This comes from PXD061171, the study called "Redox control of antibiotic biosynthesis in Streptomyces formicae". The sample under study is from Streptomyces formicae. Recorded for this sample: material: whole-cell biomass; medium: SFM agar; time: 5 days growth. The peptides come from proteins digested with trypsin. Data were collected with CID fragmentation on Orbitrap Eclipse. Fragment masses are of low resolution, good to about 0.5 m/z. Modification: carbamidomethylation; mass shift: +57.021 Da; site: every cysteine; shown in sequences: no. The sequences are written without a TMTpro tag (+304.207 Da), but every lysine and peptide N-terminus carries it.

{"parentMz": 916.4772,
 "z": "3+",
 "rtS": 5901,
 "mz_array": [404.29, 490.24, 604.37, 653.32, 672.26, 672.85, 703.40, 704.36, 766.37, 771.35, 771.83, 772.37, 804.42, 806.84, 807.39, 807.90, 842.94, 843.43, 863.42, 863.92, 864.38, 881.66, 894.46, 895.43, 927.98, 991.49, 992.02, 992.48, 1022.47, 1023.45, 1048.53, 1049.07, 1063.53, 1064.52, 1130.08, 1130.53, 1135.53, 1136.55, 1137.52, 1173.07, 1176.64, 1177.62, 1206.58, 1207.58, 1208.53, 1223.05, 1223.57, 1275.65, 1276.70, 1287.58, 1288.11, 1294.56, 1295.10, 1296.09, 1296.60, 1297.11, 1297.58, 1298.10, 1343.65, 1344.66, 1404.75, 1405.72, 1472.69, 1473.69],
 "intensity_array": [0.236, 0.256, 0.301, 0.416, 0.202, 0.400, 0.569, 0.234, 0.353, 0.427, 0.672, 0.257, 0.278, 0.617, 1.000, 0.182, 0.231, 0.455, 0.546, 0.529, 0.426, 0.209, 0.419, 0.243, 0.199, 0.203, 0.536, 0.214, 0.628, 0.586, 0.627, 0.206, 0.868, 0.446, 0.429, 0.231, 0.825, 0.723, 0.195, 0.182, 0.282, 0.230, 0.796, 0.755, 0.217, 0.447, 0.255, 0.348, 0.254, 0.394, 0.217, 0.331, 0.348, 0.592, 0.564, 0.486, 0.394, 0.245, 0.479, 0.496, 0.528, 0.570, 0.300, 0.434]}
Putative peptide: VEAVTSGDLVEHALQQLYGEER (confidence 99%)
PTMs: only the fixed ones
Formula: C113[13C]7H192N30[15N]2O41
Monoisotopic mass: 2746.4098 Da
Share of listed intensity explained: 66%
Backbone bonds with an ion: 17 of 21
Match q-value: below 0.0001
From protein: UvrABC system protein C (uvrC, A0A291Q632)
Species: Streptomyces formicae
Measured neutral mass: 2746.410 Da
Peaks accounted for: {"490.24": "y4", "653.32": "y5", "766.37": "y6", "894.46": "y7", "1022.47": "y8", "1135.53": "y9", "1206.58": "y10", "1343.65": "y11", "672.26": "y11^2", "1472.69": "y12", "843.43": "y14^2", "1173.07": "y21^2", "404.29": "b1", "604.37": "b3", "703.40": "b4", "804.42": "b5", "1063.53": "b8", "1176.64": "b9", "1275.65": "b10", "1404.75": "b11", "771.83": "b12^2", "807.39": "b13^2", "863.42": "b14^2", "927.98": "b15^2", "992.02": "b16^2", "1048.53": "b17^2", "1130.08": "b18^2", "1223.05": "b20^2", "1287.58": "b21^2", "704.36": "b4+i", "895.43": "y7+i", "1064.52": "b8+i", "1136.55": "y9+i", "1177.62": "b9+i", "1207.58": "y10+i", "1276.70": "b10+i", "1344.66": "y11+i", "1405.72": "b11+i"}